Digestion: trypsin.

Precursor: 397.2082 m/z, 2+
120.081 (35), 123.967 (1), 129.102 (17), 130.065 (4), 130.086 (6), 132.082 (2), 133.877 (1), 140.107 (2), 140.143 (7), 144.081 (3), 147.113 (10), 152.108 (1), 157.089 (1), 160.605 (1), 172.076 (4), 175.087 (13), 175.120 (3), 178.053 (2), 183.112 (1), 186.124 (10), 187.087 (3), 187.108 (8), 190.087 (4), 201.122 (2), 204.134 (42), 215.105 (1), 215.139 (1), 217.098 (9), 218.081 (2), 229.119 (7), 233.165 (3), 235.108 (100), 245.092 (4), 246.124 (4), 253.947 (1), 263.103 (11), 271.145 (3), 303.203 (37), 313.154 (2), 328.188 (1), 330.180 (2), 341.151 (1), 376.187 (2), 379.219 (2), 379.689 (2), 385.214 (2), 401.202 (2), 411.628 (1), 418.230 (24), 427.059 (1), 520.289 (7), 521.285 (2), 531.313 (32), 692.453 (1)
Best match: DFLDVGK
Probability: 99%
Mods: none
Calculated monoisotopic mass: 792.4018 Da
Precursor mass error: +0.1 ppm
Share of listed intensity explained: 78%
Bond coverage: 5 of 6
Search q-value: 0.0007
Precursor neutral mass: 792.402 Da
Order not shown by the fragments: D1-F2
Ions assigned: immonium F at 120.08 | y1-H2O at 129.10 | y1-NH3 at 130.09 | y1 at 147.11 | y2-H2O at 186.12 | y2-NH3 at 187.11 | internal LD-CO at 201.12 | y2 at 204.13 | internal DV at 215.11 | internal LD at 229.12 | a2 at 235.11 | b2-H2O at 245.09 | b2 at 263.10 | y3 at 303.20 | internal LDV at 328.19 | b3 at 376.19 | y4-NH3 at 401.20 | y4 at 418.23 | y5 at 531.31